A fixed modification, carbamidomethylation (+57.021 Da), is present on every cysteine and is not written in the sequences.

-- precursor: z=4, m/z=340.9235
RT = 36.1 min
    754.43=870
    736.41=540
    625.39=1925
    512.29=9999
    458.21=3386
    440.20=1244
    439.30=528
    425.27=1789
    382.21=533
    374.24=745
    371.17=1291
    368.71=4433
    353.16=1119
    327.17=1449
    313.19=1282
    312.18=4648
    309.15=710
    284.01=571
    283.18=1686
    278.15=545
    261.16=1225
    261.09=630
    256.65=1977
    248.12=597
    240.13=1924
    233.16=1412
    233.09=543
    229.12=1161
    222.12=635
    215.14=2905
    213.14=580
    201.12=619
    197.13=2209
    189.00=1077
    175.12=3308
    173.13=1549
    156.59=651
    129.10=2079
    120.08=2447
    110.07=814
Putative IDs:
1. EKMSMEISIHR 99%
PTMs: none; Chemical formula: C56H97N17O18S2; Calculated mass: 1359.6639 Da; Mass error: +0.7 ppm; Bonds covered: 6 of 10; Observed mass: 1359.665 Da; Order taken from the database: E1-M5
Annotation:
    754.43=870 (y6)
    736.41=540 (y6-H2O)
    625.39=1925 (y5)
    512.29=9999 (y4)
    458.21=3386 (b4-H2O)
    440.20=1244 (n/a)
    439.30=528 (n/a)
    425.27=1789 (y3)
    382.21=533 (n/a)
    374.24=745 (n/a)
    371.17=1291 (b3-H2O)
    368.71=4433 (y6-H2O^2)
    353.16=1119 (n/a)
    327.17=1449 (n/a)
    313.19=1282 (y5^2)
    312.18=4648 (y2)
    309.15=710 (n/a)
    284.01=571 (n/a)
    283.18=1686 (n/a)
    278.15=545 (n/a)
    261.16=1225 (n/a)
    261.09=630 (internal-ME)
    256.65=1977 (y4^2)
    248.12=597 (n/a)
    240.13=1924 (b2-H2O)
    233.16=1412 (n/a)
    233.09=543 (internal-ME-CO)
    229.12=1161 (n/a)
    222.12=635 (n/a)
    215.14=2905 (n/a)
    213.14=580 (y3^2)
    201.12=619 (internal-IS)
    197.13=2209 (n/a)
    189.00=1077 (n/a)
    175.12=3308 (y1)
    173.13=1549 (internal-IS-CO)
    156.59=651 (y2^2)
    129.10=2079 (n/a)
    120.08=2447 (n/a)
    110.07=814 (immonium H)

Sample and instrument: organism=Homo sapiens. Protease: trypsin. Tandem mass spectra were obtained by HCD.